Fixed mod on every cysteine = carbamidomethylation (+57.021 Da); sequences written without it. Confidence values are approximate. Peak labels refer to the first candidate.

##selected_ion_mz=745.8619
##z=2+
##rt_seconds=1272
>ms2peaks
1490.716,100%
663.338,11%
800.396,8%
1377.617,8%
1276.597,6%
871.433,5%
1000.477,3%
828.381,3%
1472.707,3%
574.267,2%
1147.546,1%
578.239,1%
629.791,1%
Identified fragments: 574.267 -> y9^2, 629.791 -> y10-18^2, 663.338 -> y5, 800.396 -> y6, 828.381 -> b7, 871.433 -> y7, 1000.477 -> y8, 1147.546 -> y9, 1276.597 -> y10, 1377.617 -> y11, 1490.716 -> prec
Call: ITEFEAHPDYIR (confident, 99%)
PTMs: none
Elemental formula: C68H99N17O21
Error: -7.3 ppm
Explained intensity: 97%
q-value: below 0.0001
Protein match: Coatomer subunit beta' (PDIGIT_LOCUS10236, A0A9W4XML4)
Position in protein: 90-101
Species: Periconia digitata
Residues whose order the peaks leave open: P8-R12

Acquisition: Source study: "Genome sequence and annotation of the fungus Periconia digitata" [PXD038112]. Species: Periconia digitata. Sample conditions: strain: Y3 (CNCM I-4278); material: mycelium. Protein digestion was performed with trypsin. Tandem mass spectra were obtained on timsTOF Pro.